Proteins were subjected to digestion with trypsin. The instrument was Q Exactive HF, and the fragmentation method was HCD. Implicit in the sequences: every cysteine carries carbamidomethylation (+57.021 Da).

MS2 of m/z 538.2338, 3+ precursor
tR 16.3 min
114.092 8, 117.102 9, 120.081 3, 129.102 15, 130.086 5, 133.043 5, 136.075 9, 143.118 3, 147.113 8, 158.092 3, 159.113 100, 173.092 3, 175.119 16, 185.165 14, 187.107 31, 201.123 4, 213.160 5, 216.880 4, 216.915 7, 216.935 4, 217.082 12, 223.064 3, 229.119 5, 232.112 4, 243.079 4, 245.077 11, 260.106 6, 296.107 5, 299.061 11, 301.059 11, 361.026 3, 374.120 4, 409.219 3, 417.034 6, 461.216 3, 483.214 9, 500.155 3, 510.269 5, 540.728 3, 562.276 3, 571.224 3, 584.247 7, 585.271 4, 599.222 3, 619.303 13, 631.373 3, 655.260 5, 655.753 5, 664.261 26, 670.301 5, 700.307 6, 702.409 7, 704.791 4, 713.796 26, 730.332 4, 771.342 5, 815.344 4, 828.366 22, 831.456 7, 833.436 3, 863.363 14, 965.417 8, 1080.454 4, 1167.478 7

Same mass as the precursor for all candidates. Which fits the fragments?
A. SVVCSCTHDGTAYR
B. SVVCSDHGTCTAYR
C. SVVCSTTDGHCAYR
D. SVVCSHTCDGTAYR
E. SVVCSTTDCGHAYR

Choose B, SVVCSDHGTCTAYR. Series b and y, matched ions: 10 for A, 15 for B, 9 for C, 12 for D and 9 for E.

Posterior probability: 0.99
What each peak is:
- y1+, 175.12
- y3+, 409.22
- y4+, 510.27
- y5+, 670.30
- y6+, 771.34
- y7+, 828.37
- y8+, 965.42
- y8++, 483.21
- y9+, 1080.45
- y9++, 540.73
- y10+, 1167.48
- y10++, 584.25
- y11++, 664.26
- y12++, 713.80
- b2+, 187.11
- y1-NH3+, 158.09
- y11-H2O++, 655.26
- y11-NH3++, 655.75
- y12-H2O++, 704.79
- a2+, 159.11
- TA internal, 173.09
- VC-CO internal, 232.11
- VC internal, 260.11
- CSDH internal, 500.16
- Imm-C(cam), 133.04
- Imm-Y, 136.08